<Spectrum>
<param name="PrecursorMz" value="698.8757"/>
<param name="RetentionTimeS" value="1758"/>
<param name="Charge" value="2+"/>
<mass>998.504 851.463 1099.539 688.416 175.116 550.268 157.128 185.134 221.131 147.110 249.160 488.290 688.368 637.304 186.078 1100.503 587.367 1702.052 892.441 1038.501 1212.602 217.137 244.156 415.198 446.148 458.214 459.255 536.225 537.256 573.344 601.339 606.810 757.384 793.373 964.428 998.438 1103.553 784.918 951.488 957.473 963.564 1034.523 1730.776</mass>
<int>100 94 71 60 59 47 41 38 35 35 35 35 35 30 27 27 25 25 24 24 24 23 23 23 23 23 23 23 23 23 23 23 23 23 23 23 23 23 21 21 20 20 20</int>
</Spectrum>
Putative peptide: LALTM(+15.99)YTVELAR
Match confidence: 99%
PTMs: oxidation on M5
Elemental formula: C62H105N15O19S
Calculated mass: 1395.7432 Da
Error: -4.5 ppm
Backbone bonds with an ion: 7 of 11
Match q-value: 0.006
Measured neutral mass: 1395.737 Da
Order not shown by the fragments: L1-A2, Y6-V8, L10-A11
Labelled peaks: y1 175.12, y4 488.29, y7 851.46, y8 998.50, y9 1099.54, y9^2 550.27, y10 1212.60, y10^2 606.81, b9 1038.50

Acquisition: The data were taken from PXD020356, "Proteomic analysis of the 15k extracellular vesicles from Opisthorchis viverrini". Species sampled: Opisthorchis viverrini. Conditions of this sample: material: extracellular vesicles pelleting at 15,000 g (microvesicles); extract: EV cargo (luminal) proteins. Cleavage enzyme: trypsin. Tandem mass spectra were obtained on TripleTOF 6600.